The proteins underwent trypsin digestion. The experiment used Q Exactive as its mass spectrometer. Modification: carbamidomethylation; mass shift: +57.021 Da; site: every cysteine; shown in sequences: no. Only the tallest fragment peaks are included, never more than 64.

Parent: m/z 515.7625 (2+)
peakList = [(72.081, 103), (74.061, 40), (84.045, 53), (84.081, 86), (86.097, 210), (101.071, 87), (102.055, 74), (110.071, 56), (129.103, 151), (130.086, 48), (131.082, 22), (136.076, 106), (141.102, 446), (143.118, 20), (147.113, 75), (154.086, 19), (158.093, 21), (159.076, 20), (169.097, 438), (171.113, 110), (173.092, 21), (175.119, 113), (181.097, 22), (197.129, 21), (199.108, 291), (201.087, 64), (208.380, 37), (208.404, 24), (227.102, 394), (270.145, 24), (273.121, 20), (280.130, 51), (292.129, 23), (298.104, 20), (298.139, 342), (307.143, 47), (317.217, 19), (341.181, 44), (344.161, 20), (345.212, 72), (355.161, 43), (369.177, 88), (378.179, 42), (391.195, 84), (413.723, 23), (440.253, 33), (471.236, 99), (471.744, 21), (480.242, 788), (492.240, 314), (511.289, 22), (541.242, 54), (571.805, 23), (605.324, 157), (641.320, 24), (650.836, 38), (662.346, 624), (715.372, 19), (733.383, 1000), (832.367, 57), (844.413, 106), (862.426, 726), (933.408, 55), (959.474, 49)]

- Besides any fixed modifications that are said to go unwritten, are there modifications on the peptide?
  Nope.

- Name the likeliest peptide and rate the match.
  APEAGLTTRD [confident, 99%]

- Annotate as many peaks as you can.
  74.061  Imm-T
84.045  Imm-E-H2O
86.097  Imm-L/I
102.055  Imm-E
141.102  a2
143.118  internal GL-CO
169.097  b2
171.113  internal GL
173.092  internal EA-CO
199.108  internal PE-CO
201.087  internal EA
227.102  internal PE
270.145  a3
273.121  y2-NH3
280.130  b3-H2O
298.139  b3
341.181  a4
355.161  internal PEAG
369.177  b4
391.195  y3
471.236  y9-H2O++
480.242  y9++
492.240  y4
605.324  y5
662.346  y6
715.372  y7-H2O
733.383  y7
844.413  y8-H2O
862.426  y8
959.474  y9

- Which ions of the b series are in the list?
  b2, b3 and b4.

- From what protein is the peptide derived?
  Transmembrane protein (RAM_45270, A0A9R0P730), residues 154 to 163.